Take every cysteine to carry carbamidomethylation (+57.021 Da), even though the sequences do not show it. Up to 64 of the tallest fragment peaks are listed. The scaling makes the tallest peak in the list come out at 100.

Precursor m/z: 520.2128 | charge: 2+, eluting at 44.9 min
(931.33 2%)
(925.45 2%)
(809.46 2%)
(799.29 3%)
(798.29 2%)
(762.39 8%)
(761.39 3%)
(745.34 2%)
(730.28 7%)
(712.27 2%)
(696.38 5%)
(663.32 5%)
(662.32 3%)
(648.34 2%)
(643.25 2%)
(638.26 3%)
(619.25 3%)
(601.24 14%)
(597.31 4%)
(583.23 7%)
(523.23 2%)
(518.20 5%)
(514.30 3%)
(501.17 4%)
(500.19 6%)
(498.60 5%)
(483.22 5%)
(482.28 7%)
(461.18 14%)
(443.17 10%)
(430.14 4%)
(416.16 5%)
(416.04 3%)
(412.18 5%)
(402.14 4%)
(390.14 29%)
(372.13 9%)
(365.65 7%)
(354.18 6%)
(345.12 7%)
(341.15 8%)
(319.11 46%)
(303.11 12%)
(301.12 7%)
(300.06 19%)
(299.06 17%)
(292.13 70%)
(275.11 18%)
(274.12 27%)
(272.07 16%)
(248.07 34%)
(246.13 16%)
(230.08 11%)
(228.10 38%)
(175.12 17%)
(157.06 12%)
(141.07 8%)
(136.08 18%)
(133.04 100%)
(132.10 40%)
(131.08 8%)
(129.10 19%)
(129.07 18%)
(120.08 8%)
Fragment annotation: 132.10 [y_1], 133.04 [imm. C(cam)], 248.07 [b_2], 274.12 [y_2-H2O], 292.13 [y_2], 303.11 [CAA internal], 319.11 [b_3], 372.13 [b_4-H2O], 390.14 [b_4], 443.17 [b_5-H2O], 461.18 [b_5], 500.19 [b_6-H2O], 518.20 [b_6], 601.24 [b_7-H2O], 619.25 [b_7], 730.28 [b_8-H2O]
Call: SCAAAGTECL, almost certain
Calculated monoisotopic mass: 1038.4110 Da
Mass error: +0.0 ppm
Explained intensity: 52%
Bond coverage: 8 of 9
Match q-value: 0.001
Protein match: Trypsin (P00761)
Taxon: Sus scrofa
Observed mass: 1038.411 Da
Cleavage: one end was not made by the enzyme
Residues the ladder does not order: S1-C2

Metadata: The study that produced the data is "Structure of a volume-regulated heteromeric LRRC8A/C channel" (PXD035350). The study's record names Homo sapiens and Mus musculus. Cleaved with trypsin. MS used: Orbitrap Exploris 480.